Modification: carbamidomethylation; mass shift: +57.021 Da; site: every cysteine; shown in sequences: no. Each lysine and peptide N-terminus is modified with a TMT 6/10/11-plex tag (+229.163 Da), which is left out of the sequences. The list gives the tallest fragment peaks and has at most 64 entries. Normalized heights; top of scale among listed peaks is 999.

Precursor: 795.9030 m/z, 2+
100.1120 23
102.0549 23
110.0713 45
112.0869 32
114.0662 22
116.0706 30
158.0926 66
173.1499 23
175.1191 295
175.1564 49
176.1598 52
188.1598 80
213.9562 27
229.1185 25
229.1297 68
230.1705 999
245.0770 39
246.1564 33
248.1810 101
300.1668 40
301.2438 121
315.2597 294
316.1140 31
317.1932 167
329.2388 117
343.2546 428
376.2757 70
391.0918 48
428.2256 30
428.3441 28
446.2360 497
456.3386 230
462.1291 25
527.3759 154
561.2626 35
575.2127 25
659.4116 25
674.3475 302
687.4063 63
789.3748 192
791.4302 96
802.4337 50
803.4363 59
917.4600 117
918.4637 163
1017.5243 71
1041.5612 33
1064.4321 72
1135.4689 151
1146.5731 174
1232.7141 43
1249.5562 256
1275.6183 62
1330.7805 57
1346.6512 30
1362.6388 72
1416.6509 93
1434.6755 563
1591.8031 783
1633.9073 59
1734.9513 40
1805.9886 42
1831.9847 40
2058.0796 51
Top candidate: ILACDDLDEAAR - 99%
Modified residues: only the fixed ones; Elemental formula: C63[13C]4H112N17[15N]O24S; Monoisotopic mass: 1589.7922 Da; Precursor error: -0.5 ppm; Matched intensity: 56%; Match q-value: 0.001; Source protein: Succinate--CoA ligase [ADP-forming] subunit beta, mitochondrial (SUCLA2, Q9P2R7); Organism: Homo sapiens
What each peak is:
102.0549 E immonium
112.0869 R-NH3 immonium
158.0926 y1-NH3
175.1191 y1
229.1185 int DL
229.1297 y2-NH3
230.1705 whole tag
245.0770 int DE
246.1564 y2
300.1668 y3-NH3
315.2597 a1
316.1140 int DEA
317.1932 y3
343.2546 b1
391.0918 int CDD
428.2256 y4-H2O
428.3441 a2
446.2360 y4
456.3386 b2
462.1291 int ACDD
527.3759 b3
561.2626 y5
659.4116 a4
674.3475 y6
687.4063 b4
789.3748 y7
802.4337 b5
917.4600 b6
1064.4321 y9
1135.4689 y10

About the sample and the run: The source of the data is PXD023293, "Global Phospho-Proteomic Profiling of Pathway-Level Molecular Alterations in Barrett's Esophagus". The sample was sourced from Homo sapiens. Sample conditions: material: esophageal biopsy; multiplexed: Barrett's esophagus, paired adjacent normal and non-Barrett's control biopsies. The protease used was trypsin. Instrument: Q Exactive HF-X. Processing: isotope clusters collapsed and converted to charge 1; other peaks left as measured.